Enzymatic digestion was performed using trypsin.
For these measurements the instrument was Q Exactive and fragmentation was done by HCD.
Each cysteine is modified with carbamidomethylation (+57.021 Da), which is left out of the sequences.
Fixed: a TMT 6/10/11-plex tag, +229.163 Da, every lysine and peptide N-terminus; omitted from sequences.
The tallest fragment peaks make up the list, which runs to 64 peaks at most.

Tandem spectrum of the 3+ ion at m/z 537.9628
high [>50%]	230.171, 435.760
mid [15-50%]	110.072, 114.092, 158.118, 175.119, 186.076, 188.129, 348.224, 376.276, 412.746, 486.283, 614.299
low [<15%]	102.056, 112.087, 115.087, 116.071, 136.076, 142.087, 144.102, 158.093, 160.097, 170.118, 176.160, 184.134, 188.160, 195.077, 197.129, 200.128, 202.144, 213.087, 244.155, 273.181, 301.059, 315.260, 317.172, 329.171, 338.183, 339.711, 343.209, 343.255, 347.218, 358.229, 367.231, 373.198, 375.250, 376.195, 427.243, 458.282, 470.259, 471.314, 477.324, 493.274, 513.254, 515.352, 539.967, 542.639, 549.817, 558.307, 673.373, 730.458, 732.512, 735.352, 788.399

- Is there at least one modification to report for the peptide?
  Yes: deamidation on N5.

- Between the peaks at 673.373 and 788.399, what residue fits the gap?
  The residue mass of asparagine (N) with deamidation is 115.027, which matches the gap of 115.026.

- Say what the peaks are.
  376.276,y1 +K
348.224,y3^2+ +YR
412.746,y4^2+ +E
470.259,y5^2+ +N(+0.98)
343.255,b1 +L
471.314,b2 +Q
673.373,b4 +SD
788.399,b5 +N(+0.98)
515.352,y2-NH3
339.711,y3-NH3^2+
315.260,a1
102.056,immonium E
112.087,immonium R-NH3
136.076,immonium Y
230.171,cleaved tag

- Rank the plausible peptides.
  - LQSDN(+0.98)EYRK (confidence 99%)

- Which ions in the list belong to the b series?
  b1, b2, b4 and b5.

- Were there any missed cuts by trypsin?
  Count: 1. Location: after R8.

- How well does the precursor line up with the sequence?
  The calculated m/z equals 537.9629; accordingly, the error equals -0.3 ppm.

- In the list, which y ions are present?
  y1, y3, y4 and y5.